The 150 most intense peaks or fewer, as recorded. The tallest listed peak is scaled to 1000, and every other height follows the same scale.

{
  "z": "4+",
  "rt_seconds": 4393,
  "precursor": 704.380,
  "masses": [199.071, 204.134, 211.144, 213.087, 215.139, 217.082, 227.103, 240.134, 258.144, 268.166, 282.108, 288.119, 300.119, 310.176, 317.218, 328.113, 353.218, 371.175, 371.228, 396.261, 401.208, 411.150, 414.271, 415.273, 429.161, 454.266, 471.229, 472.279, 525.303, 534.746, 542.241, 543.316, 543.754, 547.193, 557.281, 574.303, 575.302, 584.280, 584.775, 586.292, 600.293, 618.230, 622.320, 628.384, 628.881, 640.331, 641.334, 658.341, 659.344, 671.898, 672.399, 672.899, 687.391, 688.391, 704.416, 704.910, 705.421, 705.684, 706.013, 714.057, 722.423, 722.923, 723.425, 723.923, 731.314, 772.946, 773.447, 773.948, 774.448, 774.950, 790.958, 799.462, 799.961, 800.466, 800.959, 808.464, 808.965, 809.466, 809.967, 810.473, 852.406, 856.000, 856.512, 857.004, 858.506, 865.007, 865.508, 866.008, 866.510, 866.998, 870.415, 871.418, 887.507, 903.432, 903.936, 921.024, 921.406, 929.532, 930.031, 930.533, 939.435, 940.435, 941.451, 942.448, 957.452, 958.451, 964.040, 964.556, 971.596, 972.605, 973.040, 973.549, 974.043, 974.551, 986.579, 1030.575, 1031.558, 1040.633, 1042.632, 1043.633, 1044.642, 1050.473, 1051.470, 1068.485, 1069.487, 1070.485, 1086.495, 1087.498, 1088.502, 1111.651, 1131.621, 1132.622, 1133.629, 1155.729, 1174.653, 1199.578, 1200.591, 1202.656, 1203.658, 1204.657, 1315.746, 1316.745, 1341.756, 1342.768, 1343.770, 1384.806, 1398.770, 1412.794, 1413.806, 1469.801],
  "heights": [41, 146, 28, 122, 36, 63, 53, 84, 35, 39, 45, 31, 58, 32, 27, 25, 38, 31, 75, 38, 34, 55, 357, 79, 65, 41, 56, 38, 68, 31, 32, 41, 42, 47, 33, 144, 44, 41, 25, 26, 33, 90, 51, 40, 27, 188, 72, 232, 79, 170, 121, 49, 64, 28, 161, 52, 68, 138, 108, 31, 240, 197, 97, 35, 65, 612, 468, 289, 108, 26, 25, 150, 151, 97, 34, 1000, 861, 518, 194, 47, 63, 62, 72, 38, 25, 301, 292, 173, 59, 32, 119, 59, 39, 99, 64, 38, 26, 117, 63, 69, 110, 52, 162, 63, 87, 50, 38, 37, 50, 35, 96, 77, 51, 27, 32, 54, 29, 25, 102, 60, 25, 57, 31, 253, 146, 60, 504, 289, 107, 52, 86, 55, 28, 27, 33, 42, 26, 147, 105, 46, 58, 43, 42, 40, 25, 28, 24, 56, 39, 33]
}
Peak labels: y2+ +GK = 204.13, y3+ +L = 317.22, y4+ +P = 414.27, y5+ +C(cam) = 574.30, y6+ +L = 687.39, y8+ +SL = 887.51, y9+ +V = 986.58, y11++ +LR = 628.38, y12++ +S = 671.90, y13++ +T = 722.42, y14++ +T = 772.95, y15++ +A = 808.46, y16++ +I = 865.01, y17++ +E = 929.53, y18++ +S = 973.04, b2+ +EK = 258.14, b3+ +L = 371.23, b4+ +T = 472.28, b5+ +A = 543.32, b6+ +D = 658.34, b8+ +PD = 870.42, b9+ +S = 957.45, b10+ +E = 1086.50, b10++ = 543.75, b11+ +I = 1199.58, b11++ = 600.29, y4-H2O+ = 396.26, y5-NH3+ = 557.28, y15-H2O++ = 799.46, y16-H2O++ = 856.00, y18-H2O++ = 964.04, b2-H2O+ = 240.13, b3-H2O+ = 353.22, b4-H2O+ = 454.27, b5-H2O+ = 525.30, b6-H2O+ = 640.33, b8-H2O+ = 852.41, b9-H2O+ = 939.44, b10-H2O+ = 1068.49, b10-H2O++ = 534.75, internal SE-H2O = 199.07, internal PL = 211.14, internal DP = 213.09, internal LT = 215.14, internal SE = 217.08, internal PLG = 268.17, internal PDS-H2O = 282.11, internal TAD = 288.12, internal PDS = 300.12, internal DPD = 328.11, internal LC(cam)P = 371.18, internal PDSE = 429.16, y4+ 13C = 415.27, y5+ 13C = 575.30, y11++ 13C = 628.88, b6-H2O+ 13C = 641.33, b6+ 13C = 659.34, y12++ 13C = 672.40, y12++ 13C2 = 672.90, y6+ 13C = 688.39, y13++ 13C = 722.92, y13++ 13C2 = 723.43, y13++ 13C3 = 723.92, y14++ 13C = 773.45, y14++ 13C2 = 773.95, y14++ 13C3 = 774.45, y15-H2O++ 13C = 799.96, y15-H2O++ 13C2 = 800.47, y15++ 13C = 808.97, y15++ 13C2 = 809.47, y15++ 13C3 = 809.97, y16++ 13C = 865.51, y16++ 13C2 = 866.01, y16++ 13C3 = 866.51, b8+ 13C = 871.42, y17++ 13C = 930.03, y17++ 13C2 = 930.53, b9-H2O+ 13C = 940.44, b9+ 13C = 958.45, y18++ 13C = 973.55, y18++ 13C2 = 974.04, y18++ 13C3 = 974.55, b10-H2O+ 13C = 1069.49, b10-H2O+ 13C2 = 1070.49, b10+ 13C = 1087.50, b10+ 13C2 = 1088.50, b11+ 13C = 1200.59
Peptide call: EKLTADPDSEIATTSLRVSLLC(cam)PLGK
Probability: 0.99
Mods: carbamidomethylation on C22
Formula: C121H208N32O42S
Share of listed intensity explained: 77%
Organism: Homo sapiens
Residues the ladder does not order: E1-K2, P7-D8, L16-R17, S19-L20, G25-K26

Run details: The sample comes from Homo sapiens. Sample details: strain: U2OS; treatment: untreated; time: 0 h; extract: His10-SUMO-2 conjugate purification (denaturing). enzyme=trypsin. These are HCD spectra.